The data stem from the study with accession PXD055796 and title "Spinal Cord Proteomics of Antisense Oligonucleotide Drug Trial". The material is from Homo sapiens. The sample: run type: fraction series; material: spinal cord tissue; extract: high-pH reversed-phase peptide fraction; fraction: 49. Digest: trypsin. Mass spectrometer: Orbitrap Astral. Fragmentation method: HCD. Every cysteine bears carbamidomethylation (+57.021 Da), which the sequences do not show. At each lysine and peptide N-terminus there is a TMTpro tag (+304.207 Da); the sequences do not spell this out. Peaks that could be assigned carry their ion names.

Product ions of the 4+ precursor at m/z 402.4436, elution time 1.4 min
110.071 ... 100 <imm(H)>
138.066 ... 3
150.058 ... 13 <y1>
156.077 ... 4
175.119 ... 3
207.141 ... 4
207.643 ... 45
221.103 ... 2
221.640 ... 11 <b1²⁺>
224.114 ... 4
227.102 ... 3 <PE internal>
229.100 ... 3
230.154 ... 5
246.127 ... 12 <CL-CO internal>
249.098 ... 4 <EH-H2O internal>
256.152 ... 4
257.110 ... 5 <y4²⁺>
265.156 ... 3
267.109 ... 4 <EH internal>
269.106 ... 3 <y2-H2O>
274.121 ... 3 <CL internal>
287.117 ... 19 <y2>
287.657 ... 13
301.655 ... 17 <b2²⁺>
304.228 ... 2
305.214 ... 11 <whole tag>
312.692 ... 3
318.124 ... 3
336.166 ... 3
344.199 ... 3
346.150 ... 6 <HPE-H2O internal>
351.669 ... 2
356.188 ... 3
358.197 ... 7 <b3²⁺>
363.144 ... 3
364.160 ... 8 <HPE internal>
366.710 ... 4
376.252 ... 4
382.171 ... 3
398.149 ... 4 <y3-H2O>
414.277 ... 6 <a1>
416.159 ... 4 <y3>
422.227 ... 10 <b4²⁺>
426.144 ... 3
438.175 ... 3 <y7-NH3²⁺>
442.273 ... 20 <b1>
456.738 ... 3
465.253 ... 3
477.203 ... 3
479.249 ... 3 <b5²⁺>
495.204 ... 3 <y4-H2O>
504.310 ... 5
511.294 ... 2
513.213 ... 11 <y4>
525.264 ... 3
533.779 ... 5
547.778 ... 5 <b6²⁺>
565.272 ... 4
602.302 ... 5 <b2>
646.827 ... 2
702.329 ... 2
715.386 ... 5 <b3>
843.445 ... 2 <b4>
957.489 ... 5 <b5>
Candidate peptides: {"HCLQNHPEHM": "99%"}
PTMs: only the fixed ones
Elemental formula: C61[13C]7H104N20[15N]2O19S2
Calculated mass: 1605.7465 Da
Error: -0.8 ppm
Cleavages seen: 9 of 9
Source protein: Glycerol-3-phosphate dehydrogenase [NAD(+)], cytoplasmic (GPD1, P21695)
Species: Homo sapiens
Precursor neutral mass: 1605.745 Da